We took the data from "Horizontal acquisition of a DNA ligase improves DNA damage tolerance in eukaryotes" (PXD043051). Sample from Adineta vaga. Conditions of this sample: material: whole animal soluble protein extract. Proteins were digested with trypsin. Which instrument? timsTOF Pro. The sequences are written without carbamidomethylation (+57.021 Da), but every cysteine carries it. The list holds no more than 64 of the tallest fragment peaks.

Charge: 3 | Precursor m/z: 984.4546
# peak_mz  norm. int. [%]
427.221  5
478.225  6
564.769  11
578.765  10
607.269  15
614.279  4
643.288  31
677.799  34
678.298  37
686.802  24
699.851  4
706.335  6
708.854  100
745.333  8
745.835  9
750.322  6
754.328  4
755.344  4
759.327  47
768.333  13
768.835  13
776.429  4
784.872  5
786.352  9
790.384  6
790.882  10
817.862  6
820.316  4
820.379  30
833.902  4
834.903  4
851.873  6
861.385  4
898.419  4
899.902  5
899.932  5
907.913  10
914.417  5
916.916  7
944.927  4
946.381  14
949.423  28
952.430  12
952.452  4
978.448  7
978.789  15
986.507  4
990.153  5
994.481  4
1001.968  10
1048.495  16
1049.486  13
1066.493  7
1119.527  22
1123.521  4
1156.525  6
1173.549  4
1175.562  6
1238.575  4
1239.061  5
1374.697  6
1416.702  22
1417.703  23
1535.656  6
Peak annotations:
ion	m/z
y4	478.225
y5 +E	607.269
y6 +V	706.335
y7 +N	820.379
y8 +E	949.423
y9 +V	1048.495
y10 +A	1119.527
y13 +PSI	1416.702
y13^2+	708.854
y14^2+ +Y	790.384
y15^2+ +S	833.902
y16^2+ +E	898.419
b11	1156.525
b11^2+	578.765
b12^2+ +E	643.288
b13^2+ +S	686.802
b14 +Y	1535.656
b14^2+	768.333
b17^2+ +PSI	916.916
b18^2+ +A	952.430
b19^2+ +V	1001.968
b20^2+ +E	1066.493
b21^2+ +N	1123.521
y13-H2O^2+	699.851
b13-H2O^2+	677.799
b13-NH3^2+	678.298
b14-H2O^2+	759.327
b16-NH3^2+	851.873
b17-H2O^2+	907.913
precursor-H2O^3+	978.448
precursor-NH3^3+	978.789
b14^2+ iso1	768.835
y14^2+ iso1	790.882
y13 iso1	1417.703
Assignment: NTGAHFATCPVESYPSIAVENVEDSTR, fairly confident, 90%
PTMs: only the fixed ones; Calculated mass: 2950.3403 Da; Error: +0.6 ppm; Bonds covered: 11 of 26; Precursor neutral mass: 2950.342 Da; Order taken from the database: N1-V11, P15-I17, D24-R27